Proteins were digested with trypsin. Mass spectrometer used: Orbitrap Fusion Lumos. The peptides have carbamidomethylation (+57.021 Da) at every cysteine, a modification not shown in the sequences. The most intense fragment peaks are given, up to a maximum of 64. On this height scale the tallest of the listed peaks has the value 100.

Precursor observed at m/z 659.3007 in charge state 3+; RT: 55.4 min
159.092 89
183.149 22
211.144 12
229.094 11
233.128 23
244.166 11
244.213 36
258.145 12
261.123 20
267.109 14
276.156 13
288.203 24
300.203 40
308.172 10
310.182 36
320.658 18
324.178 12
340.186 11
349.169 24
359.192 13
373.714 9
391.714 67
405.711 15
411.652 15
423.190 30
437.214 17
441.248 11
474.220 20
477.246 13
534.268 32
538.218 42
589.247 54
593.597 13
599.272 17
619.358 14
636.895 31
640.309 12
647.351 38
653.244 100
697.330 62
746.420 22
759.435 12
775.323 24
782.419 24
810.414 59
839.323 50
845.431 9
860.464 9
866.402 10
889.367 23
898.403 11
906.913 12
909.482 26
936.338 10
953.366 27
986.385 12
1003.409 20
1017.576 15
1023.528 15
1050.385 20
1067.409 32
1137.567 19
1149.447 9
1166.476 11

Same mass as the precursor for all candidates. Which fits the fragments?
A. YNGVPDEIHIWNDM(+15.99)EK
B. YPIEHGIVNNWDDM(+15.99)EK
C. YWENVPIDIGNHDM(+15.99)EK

B.

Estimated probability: 0.99
Peak identities:
159.092  imm. W
183.149  PI-CO internal
211.144  PI internal
229.094  NN internal
233.128  a2+
258.145  y2-H2O+
261.123  b2+
267.109  EH internal
276.156  y2+
308.172  HGI internal
320.658  b5++
340.186  PIE internal
349.169  b6++
359.192  y3-CH4SO+
405.711  b7++
411.652  y6-NH3++
423.190  y3+
437.214  IEHG internal
441.248  IVNN internal
474.220  y4-CH4SO+
477.246  PIEH internal
534.268  PIEHG internal
538.218  y4+
589.247  y5-CH4SO+
640.309  b5+
647.351  PIEHGI internal
653.244  y5+
697.330  b6+
775.323  y6-CH4SO+
782.419  a7+
810.414  b7+
839.323  y6+
889.367  y7-CH4SO+
898.403  y15-NH3++
906.913  y15++
909.482  b8+
936.338  y7-NH3+
953.366  y7+
1003.409  y8-CH4SO+
1023.528  b9+
1050.385  y8-NH3+
1067.409  y8+
1137.567  b10+
1149.447  y9-NH3+
1166.476  y9+